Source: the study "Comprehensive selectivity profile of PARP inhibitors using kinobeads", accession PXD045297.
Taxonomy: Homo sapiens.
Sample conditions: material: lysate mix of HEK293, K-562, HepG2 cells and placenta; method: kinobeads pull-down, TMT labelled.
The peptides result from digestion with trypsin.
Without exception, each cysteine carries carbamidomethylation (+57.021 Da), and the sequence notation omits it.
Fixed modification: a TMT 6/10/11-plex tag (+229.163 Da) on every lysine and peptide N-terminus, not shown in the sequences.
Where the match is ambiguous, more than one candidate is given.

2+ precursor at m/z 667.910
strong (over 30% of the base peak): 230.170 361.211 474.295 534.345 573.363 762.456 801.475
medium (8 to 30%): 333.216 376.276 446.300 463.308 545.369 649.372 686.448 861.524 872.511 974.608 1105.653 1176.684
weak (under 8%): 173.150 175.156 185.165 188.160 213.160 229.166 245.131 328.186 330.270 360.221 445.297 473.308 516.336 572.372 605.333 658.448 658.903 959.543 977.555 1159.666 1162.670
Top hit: MLVIDASK
Assignment confidence: confident
Formula: C54[13C]8H109N11[15N]2O16S
Calculated monoisotopic mass: 1333.8045 Da
Explained intensity: 92%
Cleavages seen: 7 of 7
From protein: Mitogen-activated protein kinase 8 (MAPK8, P45983)
Location: 301-308
Protein's organism: Homo sapiens
Assignments: [(185.165, "internal-LV-CO"), (213.160, "internal-LV"), (230.170, "cleaved tag"), (328.186, "internal-VID"), (333.216, "a1"), (361.211, "b1"), (376.276, "y1"), (445.297, "y2-H2O"), (446.300, "a2"), (463.308, "y2"), (474.295, "b2"), (516.336, "y3-H2O"), (534.345, "y3"), (545.369, "a3"), (573.363, "b3"), (649.372, "y4"), (658.448, "a4"), (658.903, "p-H2O^2"), (686.448, "b4"), (762.456, "y5"), (801.475, "b5"), (861.524, "y6"), (872.511, "b6"), (959.543, "b7"), (974.608, "y7")]